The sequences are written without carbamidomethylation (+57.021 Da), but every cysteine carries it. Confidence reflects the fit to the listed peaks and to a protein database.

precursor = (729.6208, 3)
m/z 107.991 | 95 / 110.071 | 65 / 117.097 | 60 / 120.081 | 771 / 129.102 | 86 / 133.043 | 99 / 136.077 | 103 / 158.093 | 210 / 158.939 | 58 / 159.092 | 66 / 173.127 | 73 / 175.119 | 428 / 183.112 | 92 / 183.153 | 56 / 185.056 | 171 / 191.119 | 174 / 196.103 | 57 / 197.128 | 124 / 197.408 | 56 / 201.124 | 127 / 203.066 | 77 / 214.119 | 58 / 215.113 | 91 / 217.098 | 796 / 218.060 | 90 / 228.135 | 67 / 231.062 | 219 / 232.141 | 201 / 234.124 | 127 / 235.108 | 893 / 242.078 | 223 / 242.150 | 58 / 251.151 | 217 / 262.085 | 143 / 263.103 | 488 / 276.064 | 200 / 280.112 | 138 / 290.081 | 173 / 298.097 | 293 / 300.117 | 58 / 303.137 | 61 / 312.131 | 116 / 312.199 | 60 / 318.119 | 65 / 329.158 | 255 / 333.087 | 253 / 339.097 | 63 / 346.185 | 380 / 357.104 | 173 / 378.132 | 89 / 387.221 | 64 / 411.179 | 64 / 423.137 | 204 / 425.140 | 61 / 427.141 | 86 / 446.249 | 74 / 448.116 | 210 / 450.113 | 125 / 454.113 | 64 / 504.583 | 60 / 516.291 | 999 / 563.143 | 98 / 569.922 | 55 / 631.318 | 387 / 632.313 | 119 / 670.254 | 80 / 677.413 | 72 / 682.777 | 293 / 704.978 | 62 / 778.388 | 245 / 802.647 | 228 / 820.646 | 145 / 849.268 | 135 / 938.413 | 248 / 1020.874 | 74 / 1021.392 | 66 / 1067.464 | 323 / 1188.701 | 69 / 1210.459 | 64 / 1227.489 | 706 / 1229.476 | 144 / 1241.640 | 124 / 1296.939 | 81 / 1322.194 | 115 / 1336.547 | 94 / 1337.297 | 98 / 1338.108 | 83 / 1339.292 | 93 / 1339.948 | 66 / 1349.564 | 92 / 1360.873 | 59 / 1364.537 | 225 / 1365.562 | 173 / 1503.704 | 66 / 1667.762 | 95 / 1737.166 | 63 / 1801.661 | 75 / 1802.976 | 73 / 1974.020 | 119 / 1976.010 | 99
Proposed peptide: FDDGCDLHCECFDAVNGR
Probability: 0.99
Competing matches: n/a
PTMs: only the fixed ones
Molecular formula: C88H127N27O33S3
Calculated monoisotopic mass: 2185.8252 Da
Explained intensity: 59%
Protein's organism: Mytilus galloprovincialis
Precursor neutral mass: 2185.841 Da
Stretches of unproven order: F1-D2, G4-L7, A14-V15
Assigned peaks:
ion	m/z
y_1	175.119
y_2	232.141
y_3	346.185
y_5	516.291
y_6	631.318
y_7	778.388
y_8	938.413
y_9	1067.464
y_10	1227.489
y_11	1364.537
y_11^2+	682.777
b_2	263.103
b_3	378.132
y_1-NH3	158.093
y_2-NH3	215.113
y_3-NH3	329.158
y_10-NH3	1210.459
a_2	235.108
int DD-CO	203.066
int VN	214.119
int GC	218.060
int DD	231.062
int LH	251.151
int CE-CO	262.085
int CD	276.064
int CE	290.081
int HC	298.097
int DGC	333.087
int LHC	411.179
int CFD	423.137
int HCE	427.141
int DDGC	448.116
int CEC	450.113
immonium H	110.071
immonium F	120.081
immonium C(cam)	133.043

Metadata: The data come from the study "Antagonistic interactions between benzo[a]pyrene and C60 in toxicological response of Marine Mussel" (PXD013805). This sample is of Mytilus galloprovincialis origin. Sample details: material: digestive gland. The digest was prepared with trypsin. Instrument of acquisition: LTQ Orbitrap Velos.